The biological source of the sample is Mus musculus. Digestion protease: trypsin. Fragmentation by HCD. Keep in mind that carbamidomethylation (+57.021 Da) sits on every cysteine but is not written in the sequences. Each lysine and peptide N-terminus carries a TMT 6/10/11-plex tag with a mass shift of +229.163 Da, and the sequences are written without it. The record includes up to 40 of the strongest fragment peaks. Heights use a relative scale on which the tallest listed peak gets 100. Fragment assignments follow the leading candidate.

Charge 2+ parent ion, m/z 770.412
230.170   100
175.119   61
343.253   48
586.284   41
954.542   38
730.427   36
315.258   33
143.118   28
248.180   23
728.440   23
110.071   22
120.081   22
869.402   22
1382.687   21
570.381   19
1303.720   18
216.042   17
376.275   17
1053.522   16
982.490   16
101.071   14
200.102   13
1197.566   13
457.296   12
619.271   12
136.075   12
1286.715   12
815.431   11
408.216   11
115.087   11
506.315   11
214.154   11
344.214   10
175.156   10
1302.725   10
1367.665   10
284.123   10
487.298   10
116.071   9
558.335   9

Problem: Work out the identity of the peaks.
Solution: {"175.12": "y1", "487.30": "y4", "558.34": "y5", "728.44": "y7", "954.54": "y9", "1197.57": "y10", "343.25": "b1", "586.28": "b2", "869.40": "b5", "982.49": "b6", "1053.52": "b7", "315.26": "a1", "200.10": "int. AQ", "284.12": "int. PEG", "101.07": "imm(Q)", "136.08": "imm(Y)", "216.04": "imm(Y(ph))", "230.17": "whole tag"}

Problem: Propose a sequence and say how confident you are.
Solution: LY[+79.9663]PEGLAQLAR
How sure: almost certain

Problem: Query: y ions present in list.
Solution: y1, y4, y5, y7, y9 and y10.